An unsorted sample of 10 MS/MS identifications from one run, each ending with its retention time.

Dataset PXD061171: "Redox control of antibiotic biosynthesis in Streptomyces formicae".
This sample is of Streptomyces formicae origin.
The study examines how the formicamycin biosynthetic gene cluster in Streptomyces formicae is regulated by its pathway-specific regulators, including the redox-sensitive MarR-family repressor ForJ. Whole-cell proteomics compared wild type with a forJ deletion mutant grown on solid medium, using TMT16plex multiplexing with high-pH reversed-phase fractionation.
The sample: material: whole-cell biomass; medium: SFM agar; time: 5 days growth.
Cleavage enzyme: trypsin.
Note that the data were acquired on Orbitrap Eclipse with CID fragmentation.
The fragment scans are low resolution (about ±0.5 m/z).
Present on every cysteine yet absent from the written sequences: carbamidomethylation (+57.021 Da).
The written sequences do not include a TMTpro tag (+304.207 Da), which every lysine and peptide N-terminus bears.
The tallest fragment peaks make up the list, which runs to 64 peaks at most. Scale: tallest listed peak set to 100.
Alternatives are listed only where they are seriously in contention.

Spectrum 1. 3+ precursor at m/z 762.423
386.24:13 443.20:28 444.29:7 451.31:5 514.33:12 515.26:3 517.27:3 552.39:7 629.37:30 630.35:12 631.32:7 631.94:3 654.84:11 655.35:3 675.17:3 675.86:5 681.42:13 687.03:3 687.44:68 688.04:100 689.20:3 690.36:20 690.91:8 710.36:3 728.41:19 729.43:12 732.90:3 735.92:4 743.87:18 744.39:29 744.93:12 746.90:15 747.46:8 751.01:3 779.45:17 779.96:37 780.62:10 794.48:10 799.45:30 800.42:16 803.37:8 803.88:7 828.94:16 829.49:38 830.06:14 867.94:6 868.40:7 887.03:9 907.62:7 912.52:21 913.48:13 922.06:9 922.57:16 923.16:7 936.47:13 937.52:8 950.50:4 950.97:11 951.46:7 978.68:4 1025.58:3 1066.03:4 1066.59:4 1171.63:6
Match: IAFANDPLNLIAVDAGPNR [very high]
Fragment matches:
386.24 13 y3
443.20 28 y4
444.29 7 y4 13C
451.31 5 unknown
514.33 12 y5
515.26 3 y5 13C
517.27 3 unknown
552.39 7 unknown
629.37 30 y6
630.35 12 y6 13C
631.32 7 unknown
631.94 3 unknown
654.84 11 unknown
655.35 3 unknown
675.17 3 unknown
675.86 5 unknown
681.42 13 unknown
687.03 3 unknown
687.44 68 b10^2+
688.04 100 unknown
689.20 3 unknown
690.36 20 unknown
690.91 8 unknown
710.36 3 y7-H2O
728.41 19 y7
729.43 12 unknown
732.90 3 y14^2+
735.92 4 unknown
743.87 18 b11^2+
744.39 29 unknown
744.93 12 unknown
746.90 15 unknown
747.46 8 unknown
751.01 3 unknown
779.45 17 b12^2+
779.96 37 unknown
780.62 10 unknown
794.48 10 unknown
799.45 30 y8
800.42 16 y8 13C
803.37 8 unknown
803.88 7 unknown
828.94 16 b13^2+
829.49 38 unknown
830.06 14 unknown
867.94 6 unknown
868.40 7 unknown
887.03 9 unknown
907.62 7 unknown
912.52 21 y9
913.48 13 y9 13C
922.06 9 b15^2+
922.57 16 unknown
923.16 7 unknown
936.47 13 b6
937.52 8 b6 13C
950.50 4 b16^2+
950.97 11 unknown
951.46 7 unknown
978.68 4 unknown
1025.58 3 y10
1066.03 4 unknown
1066.59 4 unknown
1171.63 6 unknown
Retention time: 98.9 min

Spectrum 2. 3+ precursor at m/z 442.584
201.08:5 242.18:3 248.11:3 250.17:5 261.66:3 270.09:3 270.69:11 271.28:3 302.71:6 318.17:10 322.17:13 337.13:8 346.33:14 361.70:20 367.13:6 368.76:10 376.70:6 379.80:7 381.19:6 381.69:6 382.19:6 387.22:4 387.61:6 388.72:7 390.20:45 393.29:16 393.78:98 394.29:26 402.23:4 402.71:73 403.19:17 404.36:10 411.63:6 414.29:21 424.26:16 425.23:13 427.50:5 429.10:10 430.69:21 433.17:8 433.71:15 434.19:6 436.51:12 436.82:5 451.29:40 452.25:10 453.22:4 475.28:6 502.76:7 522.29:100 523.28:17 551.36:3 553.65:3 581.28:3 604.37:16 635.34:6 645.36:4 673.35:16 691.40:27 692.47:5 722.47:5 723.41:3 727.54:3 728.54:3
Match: VAESLAEFR [very high]
Fragment matches:
201.08 5 unknown
242.18 3 unknown
248.11 3 unknown
250.17 5 unknown
261.66 3 y4^2+
270.09 3 unknown
270.69 11 unknown
271.28 3 unknown
302.71 6 unknown
318.17 10 y5^2+
322.17 13 y2
337.13 8 unknown
346.33 14 b4^2+
361.70 20 y6^2+
367.13 6 unknown
368.76 10 unknown
376.70 6 unknown
379.80 7 unknown
381.19 6 unknown
381.69 6 unknown
382.19 6 unknown
387.22 4 unknown
387.61 6 unknown
388.72 7 unknown
390.20 45 unknown
393.29 16 unknown
393.78 98 b5-H2O^2+
394.29 26 unknown
402.23 4 unknown
402.71 73 b5^2+
403.19 17 unknown
404.36 10 unknown
411.63 6 unknown
414.29 21 unknown
424.26 16 unknown
425.23 13 unknown
427.50 5 unknown
429.10 10 unknown
430.69 21 unknown
433.17 8 unknown
433.71 15 unknown
434.19 6 unknown
436.51 12 unknown
436.82 5 unknown
451.29 40 y3
452.25 10 y3 13C
453.22 4 unknown
475.28 6 b2
502.76 7 b7^2+
522.29 100 y4
523.28 17 y4 13C
551.36 3 unknown
553.65 3 unknown
581.28 3 unknown
604.37 16 b3
635.34 6 y5
645.36 4 unknown
673.35 16 b4-H2O
691.40 27 b4
692.47 5 b4 13C
722.47 5 y6
723.41 3 y6 13C
727.54 3 unknown
728.54 3 unknown
Retention time: 74.0 min

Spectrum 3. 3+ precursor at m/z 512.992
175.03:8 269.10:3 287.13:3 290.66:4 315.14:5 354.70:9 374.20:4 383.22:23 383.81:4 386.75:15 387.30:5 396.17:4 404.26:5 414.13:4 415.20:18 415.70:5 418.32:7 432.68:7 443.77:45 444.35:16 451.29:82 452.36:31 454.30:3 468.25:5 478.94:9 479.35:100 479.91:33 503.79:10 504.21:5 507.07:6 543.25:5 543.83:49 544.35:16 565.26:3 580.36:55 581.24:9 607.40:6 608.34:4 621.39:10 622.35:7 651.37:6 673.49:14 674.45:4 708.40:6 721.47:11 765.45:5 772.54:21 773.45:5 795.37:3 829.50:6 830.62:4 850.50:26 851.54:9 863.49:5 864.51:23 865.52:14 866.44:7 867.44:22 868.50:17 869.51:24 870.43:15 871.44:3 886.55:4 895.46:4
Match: VIGVVGGAEK [very high]
Fragment matches:
175.03 8 unknown
269.10 3 unknown
287.13 3 unknown
290.66 4 y2^2+
315.14 5 unknown
354.70 9 y4^2+
374.20 4 unknown
383.22 23 y5^2+
383.81 4 unknown
386.75 15 b5^2+
387.30 5 unknown
396.17 4 unknown
404.26 5 b1
414.13 4 unknown
415.20 18 b6^2+
415.70 5 unknown
418.32 7 unknown
432.68 7 y6^2+
443.77 45 b7^2+
444.35 16 unknown
451.29 82 y1
452.36 31 y1 13C
454.30 3 unknown
468.25 5 unknown
478.94 9 unknown
479.35 100 b8^2+
479.91 33 unknown
503.79 10 unknown
504.21 5 unknown
507.07 6 unknown
543.25 5 unknown
543.83 49 b9^2+
544.35 16 unknown
565.26 3 unknown
580.36 55 y2
581.24 9 y2 13C
607.40 6 unknown
608.34 4 unknown
621.39 10 unknown
622.35 7 unknown
651.37 6 y3
673.49 14 b4
674.45 4 b4 13C
708.40 6 y4
721.47 11 unknown
765.45 5 y5
772.54 21 b5
773.45 5 b5 13C
795.37 3 unknown
829.50 6 b6
830.62 4 b6 13C
850.50 26 unknown
851.54 9 unknown
863.49 5 unknown
864.51 23 y6
865.52 14 y6 13C
866.44 7 unknown
867.44 22 unknown
868.50 17 unknown
869.51 24 unknown
870.43 15 unknown
871.44 3 unknown
886.55 4 b7
895.46 4 unknown
Retention time: 68.9 min

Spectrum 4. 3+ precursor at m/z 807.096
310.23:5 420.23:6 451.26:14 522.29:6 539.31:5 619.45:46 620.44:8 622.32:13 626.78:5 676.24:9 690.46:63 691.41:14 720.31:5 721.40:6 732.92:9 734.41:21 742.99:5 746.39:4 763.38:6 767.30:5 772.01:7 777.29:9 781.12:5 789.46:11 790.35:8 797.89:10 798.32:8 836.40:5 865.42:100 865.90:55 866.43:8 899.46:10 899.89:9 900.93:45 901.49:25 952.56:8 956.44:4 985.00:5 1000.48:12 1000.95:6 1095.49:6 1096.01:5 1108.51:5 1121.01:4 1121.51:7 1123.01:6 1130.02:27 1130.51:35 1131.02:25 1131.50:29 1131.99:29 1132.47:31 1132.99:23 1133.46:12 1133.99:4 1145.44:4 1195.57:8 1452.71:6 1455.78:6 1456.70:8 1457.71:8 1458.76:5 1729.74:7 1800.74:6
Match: DSDRLGEFSGVFDAPAK [very high]
Fragment matches:
310.23 5 y3^2+
420.23 6 b1
451.26 14 y1
522.29 6 y2
539.31 5 b7^2+
619.45 46 y3
620.44 8 y3 13C
622.32 13 b3
626.78 5 unknown
676.24 9 b10-H2O^2+ or b10-NH3^2+
690.46 63 y4
691.41 14 y4 13C
720.31 5 unknown
721.40 6 unknown
732.92 9 unknown
734.41 21 b11^2+
742.99 5 unknown
746.39 4 unknown
763.38 6 unknown
767.30 5 unknown
772.01 7 unknown
777.29 9 unknown
781.12 5 unknown
789.46 11 unknown
790.35 8 unknown
797.89 10 unknown
798.32 8 unknown
836.40 5 unknown
865.42 100 b13^2+
865.90 55 unknown
866.43 8 unknown
899.46 10 y14^2+
899.89 9 unknown
900.93 45 b14^2+
901.49 25 unknown
952.56 8 y6
956.44 4 unknown
985.00 5 b16^2+
1000.48 12 y16^2+
1000.95 6 unknown
1095.49 6 unknown
1096.01 5 unknown
1108.51 5 y8
1121.01 4 unknown
1121.51 7 unknown
1123.01 6 unknown
1130.02 27 unknown
1130.51 35 unknown
1131.02 25 unknown
1131.50 29 unknown
1131.99 29 unknown
1132.47 31 unknown
1132.99 23 unknown
1133.46 12 unknown
1133.99 4 unknown
1145.44 4 unknown
1195.57 8 y9
1452.71 6 unknown
1455.78 6 unknown
1456.70 8 unknown
1457.71 8 unknown
1458.76 5 unknown
1729.74 7 b13
1800.74 6 b14
Retention time: 77.2 min

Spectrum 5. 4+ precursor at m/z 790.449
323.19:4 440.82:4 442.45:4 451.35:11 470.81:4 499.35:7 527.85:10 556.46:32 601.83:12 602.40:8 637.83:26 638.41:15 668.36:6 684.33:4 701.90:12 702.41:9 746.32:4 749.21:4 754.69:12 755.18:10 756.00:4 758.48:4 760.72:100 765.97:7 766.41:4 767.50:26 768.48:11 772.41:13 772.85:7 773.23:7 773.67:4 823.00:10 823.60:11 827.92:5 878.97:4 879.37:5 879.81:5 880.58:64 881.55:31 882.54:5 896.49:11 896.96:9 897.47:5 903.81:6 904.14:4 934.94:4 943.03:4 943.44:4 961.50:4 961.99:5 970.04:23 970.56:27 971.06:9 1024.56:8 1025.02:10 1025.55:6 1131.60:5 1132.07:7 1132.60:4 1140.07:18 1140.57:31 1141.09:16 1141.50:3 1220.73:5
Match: TYVVIPGSVFFNQQYGGGGKK [very high]
Fragment matches:
323.19 4 unknown
440.82 4 unknown
442.45 4 y2^2+
451.35 11 y1
470.81 4 y3^2+
499.35 7 y4^2+
527.85 10 y5^2+
556.46 32 y6^2+
601.83 12 unknown
602.40 8 unknown
637.83 26 y7^2+
638.41 15 unknown
668.36 6 b3
684.33 4 unknown
701.90 12 y8^2+
702.41 9 unknown
746.32 4 unknown
749.21 4 unknown
754.69 12 unknown
755.18 10 unknown
756.00 4 unknown
758.48 4 unknown
760.72 100 y16^3+
765.97 7 y9^2+
766.41 4 unknown
767.50 26 b4
768.48 11 b4 13C
772.41 13 unknown
772.85 7 unknown
773.23 7 unknown
773.67 4 unknown
823.00 10 y10^2+
823.60 11 unknown
827.92 5 unknown
878.97 4 b13^2+
879.37 5 unknown
879.81 5 unknown
880.58 64 b5
881.55 31 b5 13C
882.54 5 unknown
896.49 11 y11^2+
896.96 9 unknown
897.47 5 unknown
903.81 6 unknown
904.14 4 unknown
934.94 4 unknown
943.03 4 b14^2+
943.44 4 unknown
961.50 4 unknown
961.99 5 unknown
970.04 23 y12^2+
970.56 27 unknown
971.06 9 unknown
1024.56 8 unknown
1025.02 10 b15^2+
1025.55 6 unknown
1131.60 5 unknown
1132.07 7 unknown
1132.60 4 unknown
1140.07 18 unknown
1140.57 31 y16^2+
1141.09 16 unknown
1141.50 3 unknown
1220.73 5 b9
Retention time: 91.3 min

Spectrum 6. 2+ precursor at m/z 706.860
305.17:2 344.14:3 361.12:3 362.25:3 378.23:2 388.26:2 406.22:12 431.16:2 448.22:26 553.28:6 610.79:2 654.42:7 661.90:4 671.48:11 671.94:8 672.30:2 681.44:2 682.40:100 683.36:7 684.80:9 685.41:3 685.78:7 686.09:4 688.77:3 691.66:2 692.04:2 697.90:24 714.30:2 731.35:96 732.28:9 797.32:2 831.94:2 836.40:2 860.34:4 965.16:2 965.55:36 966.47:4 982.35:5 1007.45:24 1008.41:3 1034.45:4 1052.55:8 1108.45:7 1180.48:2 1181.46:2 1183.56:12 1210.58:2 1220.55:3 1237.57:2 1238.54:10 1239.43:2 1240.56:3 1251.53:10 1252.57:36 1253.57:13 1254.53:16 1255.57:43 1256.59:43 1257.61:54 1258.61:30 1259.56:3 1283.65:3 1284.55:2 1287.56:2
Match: TFEPGESWR [very high]
Fragment matches:
305.17 2 unknown
344.14 3 y2-NH3
361.12 3 y2
362.25 3 unknown
378.23 2 a1
388.26 2 unknown
406.22 12 b1
431.16 2 y3-NH3
448.22 26 y3
553.28 6 b2
610.79 2 unknown
654.42 7 a3
661.90 4 unknown
671.48 11 unknown
671.94 8 unknown
672.30 2 unknown
681.44 2 unknown
682.40 100 b3
683.36 7 b3 13C
684.80 9 unknown
685.41 3 unknown
685.78 7 unknown
686.09 4 unknown
688.77 3 unknown
691.66 2 unknown
692.04 2 unknown
697.90 24 precursor-H2O^2+
714.30 2 unknown
731.35 96 y6
732.28 9 y6 13C
797.32 2 unknown
831.94 2 unknown
836.40 2 unknown
860.34 4 y7
965.16 2 unknown
965.55 36 b6
966.47 4 b6 13C
982.35 5 unknown
1007.45 24 y8
1008.41 3 y8 13C
1034.45 4 b7-H2O
1052.55 8 b7
1108.45 7 unknown
1180.48 2 unknown
1181.46 2 unknown
1183.56 12 unknown
1210.58 2 a8
1220.55 3 b8-H2O
1237.57 2 unknown
1238.54 10 b8
1239.43 2 b8 13C
1240.56 3 unknown
1251.53 10 unknown
1252.57 36 unknown
1253.57 13 unknown
1254.53 16 unknown
1255.57 43 unknown
1256.59 43 unknown
1257.61 54 unknown
1258.61 30 unknown
1259.56 3 unknown
1283.65 3 unknown
1284.55 2 unknown
1287.56 2 unknown
Retention time: 64.0 min

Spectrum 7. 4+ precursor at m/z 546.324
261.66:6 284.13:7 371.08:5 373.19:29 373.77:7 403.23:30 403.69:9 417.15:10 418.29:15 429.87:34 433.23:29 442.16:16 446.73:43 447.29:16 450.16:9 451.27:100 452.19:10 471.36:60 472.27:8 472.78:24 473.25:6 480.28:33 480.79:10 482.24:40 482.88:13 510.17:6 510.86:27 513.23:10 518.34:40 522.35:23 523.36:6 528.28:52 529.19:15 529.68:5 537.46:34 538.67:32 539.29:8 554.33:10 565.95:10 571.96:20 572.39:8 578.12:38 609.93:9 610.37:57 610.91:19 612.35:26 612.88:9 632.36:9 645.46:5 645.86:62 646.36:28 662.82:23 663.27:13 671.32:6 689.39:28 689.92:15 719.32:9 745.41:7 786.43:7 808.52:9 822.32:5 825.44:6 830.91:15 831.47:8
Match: GAQALLTFLASPDAAK [very high]
Fragment matches:
261.66 6 y2^2+
284.13 7 unknown
371.08 5 unknown
373.19 29 unknown
373.77 7 unknown
403.23 30 y5^2+
403.69 9 unknown
417.15 10 unknown
418.29 15 unknown
429.87 34 unknown
433.23 29 b2
442.16 16 unknown
446.73 43 y6^2+
447.29 16 unknown
450.16 9 unknown
451.27 100 y1
452.19 10 y1 13C
471.36 60 unknown
472.27 8 unknown
472.78 24 unknown
473.25 6 unknown
480.28 33 unknown
480.79 10 unknown
482.24 40 y7^2+
482.88 13 unknown
510.17 6 unknown
510.86 27 unknown
513.23 10 unknown
518.34 40 unknown
522.35 23 y2
523.36 6 y2 13C
528.28 52 unknown
529.19 15 unknown
529.68 5 unknown
537.46 34 unknown
538.67 32 unknown
539.29 8 unknown
554.33 10 unknown
565.95 10 unknown
571.96 20 unknown
572.39 8 unknown
578.12 38 unknown
609.93 9 unknown
610.37 57 b9^2+
610.91 19 unknown
612.35 26 y9^2+
612.88 9 unknown
632.36 9 b4
645.46 5 unknown
645.86 62 b10^2+
646.36 28 unknown
662.82 23 y10^2+
663.27 13 unknown
671.32 6 unknown
689.39 28 b11^2+
689.92 15 unknown
719.32 9 y11^2+
745.41 7 b5
786.43 7 b13-H2O^2+
808.52 9 unknown
822.32 5 unknown
825.44 6 unknown
830.91 15 b14^2+
831.47 8 unknown
Retention time: 100.2 min

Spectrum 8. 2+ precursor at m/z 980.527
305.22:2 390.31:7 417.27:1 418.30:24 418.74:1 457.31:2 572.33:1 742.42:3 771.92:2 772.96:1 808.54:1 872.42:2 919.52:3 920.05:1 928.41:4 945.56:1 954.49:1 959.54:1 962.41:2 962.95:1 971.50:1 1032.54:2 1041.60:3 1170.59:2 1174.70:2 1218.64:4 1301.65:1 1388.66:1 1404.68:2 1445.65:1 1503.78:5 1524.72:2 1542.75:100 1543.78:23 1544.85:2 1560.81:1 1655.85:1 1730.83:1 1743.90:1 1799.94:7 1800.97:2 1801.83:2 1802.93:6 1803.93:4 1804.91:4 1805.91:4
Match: IPGSMEIWWVGPQR [very high]
Fragment matches:
305.22 2 unknown
390.31 7 a1
417.27 1 unknown
418.30 24 b1
418.74 1 unknown
457.31 2 y4
572.33 1 b3
742.42 3 y6
771.92 2 unknown
772.96 1 unknown
808.54 1 unknown
872.42 2 unknown
919.52 3 b6
920.05 1 unknown
928.41 4 y7
945.56 1 unknown
954.49 1 unknown
959.54 1 unknown
962.41 2 unknown
962.95 1 unknown
971.50 1 unknown
1032.54 2 b7
1041.60 3 y8
1170.59 2 unknown
1174.70 2 unknown
1218.64 4 b8
1301.65 1 unknown
1388.66 1 unknown
1404.68 2 b9
1445.65 1 unknown
1503.78 5 b10
1524.72 2 y13-H2O
1542.75 100 y13
1543.78 23 y13 13C
1544.85 2 unknown
1560.81 1 b11
1655.85 1 unknown
1730.83 1 unknown
1743.90 1 unknown
1799.94 7 unknown
1800.97 2 unknown
1801.83 2 unknown
1802.93 6 unknown
1803.93 4 unknown
1804.91 4 unknown
1805.91 4 unknown
Retention time: 96.0 min

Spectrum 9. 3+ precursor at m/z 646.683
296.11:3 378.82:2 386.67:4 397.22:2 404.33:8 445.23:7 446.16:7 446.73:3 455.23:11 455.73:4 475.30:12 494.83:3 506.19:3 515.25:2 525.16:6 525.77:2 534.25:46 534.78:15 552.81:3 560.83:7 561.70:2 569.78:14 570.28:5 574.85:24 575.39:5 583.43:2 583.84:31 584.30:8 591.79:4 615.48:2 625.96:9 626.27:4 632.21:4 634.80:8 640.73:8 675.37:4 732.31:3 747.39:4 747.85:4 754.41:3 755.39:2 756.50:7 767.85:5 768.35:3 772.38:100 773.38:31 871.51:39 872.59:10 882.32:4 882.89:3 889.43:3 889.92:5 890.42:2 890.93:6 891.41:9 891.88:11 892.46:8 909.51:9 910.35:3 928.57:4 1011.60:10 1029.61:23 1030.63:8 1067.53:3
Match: VAPAIDGTHPTEAQAR [very high]
Fragment matches:
296.11 3 unknown
378.82 2 unknown
386.67 4 unknown
397.22 2 unknown
404.33 8 b1
445.23 7 y4
446.16 7 unknown
446.73 3 unknown
455.23 11 y8^2+
455.73 4 unknown
475.30 12 b2
494.83 3 unknown
506.19 3 unknown
515.25 2 unknown
525.16 6 unknown
525.77 2 unknown
534.25 46 y10^2+
534.78 15 unknown
552.81 3 unknown
560.83 7 unknown
561.70 2 unknown
569.78 14 unknown
570.28 5 unknown
574.85 24 b9-H2O^2+
575.39 5 unknown
583.43 2 unknown
583.84 31 b9^2+
584.30 8 unknown
591.79 4 y11^2+
615.48 2 unknown
625.96 9 unknown
626.27 4 unknown
632.21 4 unknown
634.80 8 unknown
640.73 8 precursor-H2O^3+
675.37 4 y6
732.31 3 unknown
747.39 4 b12^2+
747.85 4 unknown
754.41 3 y7-H2O
755.39 2 unknown
756.50 7 b5
767.85 5 y15^2+
768.35 3 unknown
772.38 100 y7
773.38 31 y7 13C
871.51 39 b6
872.59 10 b6 13C
882.32 4 unknown
882.89 3 unknown
889.43 3 unknown
889.92 5 unknown
890.42 2 unknown
890.93 6 unknown
891.41 9 y8-H2O
891.88 11 unknown
892.46 8 unknown
909.51 9 y8
910.35 3 y8 13C
928.57 4 b7
1011.60 10 b8-H2O
1029.61 23 b8
1030.63 8 b8 13C
1067.53 3 y10
Retention time: 48.7 min

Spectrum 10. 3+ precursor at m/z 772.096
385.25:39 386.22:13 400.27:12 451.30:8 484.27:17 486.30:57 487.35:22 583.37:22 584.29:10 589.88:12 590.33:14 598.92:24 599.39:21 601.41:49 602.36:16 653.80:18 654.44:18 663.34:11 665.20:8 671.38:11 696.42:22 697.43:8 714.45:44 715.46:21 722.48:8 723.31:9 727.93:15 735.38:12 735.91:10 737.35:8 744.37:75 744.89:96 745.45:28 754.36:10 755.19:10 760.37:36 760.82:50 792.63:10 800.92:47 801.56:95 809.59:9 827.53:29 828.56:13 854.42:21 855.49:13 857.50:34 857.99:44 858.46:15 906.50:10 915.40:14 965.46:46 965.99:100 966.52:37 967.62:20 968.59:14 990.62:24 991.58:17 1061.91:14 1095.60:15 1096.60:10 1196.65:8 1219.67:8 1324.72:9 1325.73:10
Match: FSLSDIQTQYILDTPLR [high]
Fragment matches:
385.25 39 y3
386.22 13 y3 13C
400.27 12 unknown
451.30 8 unknown
484.27 17 unknown
486.30 57 y4
487.35 22 y4 13C
583.37 22 y5-H2O
584.29 10 unknown
589.88 12 b8-H2O^2+
590.33 14 unknown
598.92 24 b8^2+
599.39 21 unknown
601.41 49 y5
602.36 16 y5 13C
653.80 18 unknown
654.44 18 unknown
663.34 11 b9^2+
665.20 8 y11-H2O^2+
671.38 11 unknown
696.42 22 y6-H2O
697.43 8 unknown
714.45 44 y6
715.46 21 y6 13C
722.48 8 unknown
723.31 9 unknown
727.93 15 unknown
735.38 12 b10-H2O^2+
735.91 10 unknown
737.35 8 unknown
744.37 75 unknown
744.89 96 b10^2+
745.45 28 unknown
754.36 10 unknown
755.19 10 unknown
760.37 36 unknown
760.82 50 unknown
792.63 10 unknown
800.92 47 b11^2+
801.56 95 unknown
809.59 9 unknown
827.53 29 y7
828.56 13 y7 13C
854.42 21 b5
855.49 13 b5 13C
857.50 34 b12^2+
857.99 44 unknown
858.46 15 unknown
906.50 10 unknown
915.40 14 unknown
965.46 46 unknown
965.99 100 b14^2+
966.52 37 unknown
967.62 20 unknown
968.59 14 unknown
990.62 24 y8
991.58 17 y8 13C
1061.91 14 unknown
1095.60 15 b7
1096.60 10 b7 13C
1196.65 8 b8
1219.67 8 y10
1324.72 9 b9
1325.73 10 unknown
Retention time: 99.0 min